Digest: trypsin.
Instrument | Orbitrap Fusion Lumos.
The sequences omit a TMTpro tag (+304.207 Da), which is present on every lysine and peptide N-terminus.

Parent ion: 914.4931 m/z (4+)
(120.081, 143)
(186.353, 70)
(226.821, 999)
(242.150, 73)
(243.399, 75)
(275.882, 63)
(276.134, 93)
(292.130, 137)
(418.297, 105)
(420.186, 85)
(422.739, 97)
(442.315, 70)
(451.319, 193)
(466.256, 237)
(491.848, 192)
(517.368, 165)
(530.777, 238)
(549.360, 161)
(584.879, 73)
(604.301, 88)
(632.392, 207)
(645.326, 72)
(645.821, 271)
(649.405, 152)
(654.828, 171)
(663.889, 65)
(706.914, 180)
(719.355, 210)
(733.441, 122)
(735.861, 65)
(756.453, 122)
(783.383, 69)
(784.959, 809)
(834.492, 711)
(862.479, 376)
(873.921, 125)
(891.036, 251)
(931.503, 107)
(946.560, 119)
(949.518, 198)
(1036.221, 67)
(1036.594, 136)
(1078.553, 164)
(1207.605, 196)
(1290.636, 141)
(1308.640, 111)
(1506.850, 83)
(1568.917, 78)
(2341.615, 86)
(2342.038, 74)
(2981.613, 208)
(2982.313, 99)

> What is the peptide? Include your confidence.
IVDTESEETFQYQIVGVDEADVKK, 99%

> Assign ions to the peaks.
m/z 451.319: y1 +K
m/z 442.315: y2++ +K
m/z 491.848: y3++ +V
m/z 549.360: y4++ +D
m/z 584.879: y5++ +A
m/z 649.405: y6++ +E
m/z 706.914: y7++ +D
m/z 756.453: y8++ +V
m/z 1568.917: y9 +G
m/z 784.959: y9++
m/z 834.492: y10++ +V
m/z 891.036: y11++ +I
m/z 1036.594: y13++ +YQ
m/z 418.297: b1 +I
m/z 517.368: b2 +V
m/z 632.392: b3 +D
m/z 733.441: b4 +T
m/z 862.479: b5 +E
m/z 949.518: b6 +S
m/z 1078.553: b7 +E
m/z 1207.605: b8 +E
m/z 1308.640: b9 +T
m/z 946.560: y12-NH3++
m/z 931.503: b6-H2O
m/z 1290.636: b9-H2O
m/z 242.150: int(QI)
m/z 276.134: int(FQ)
m/z 292.130: int(QY)
m/z 420.186: int(QYQ)
m/z 120.081: imm. F

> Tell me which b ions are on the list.
b1, b2, b3, b4, b5, b6, b7, b8 and b9.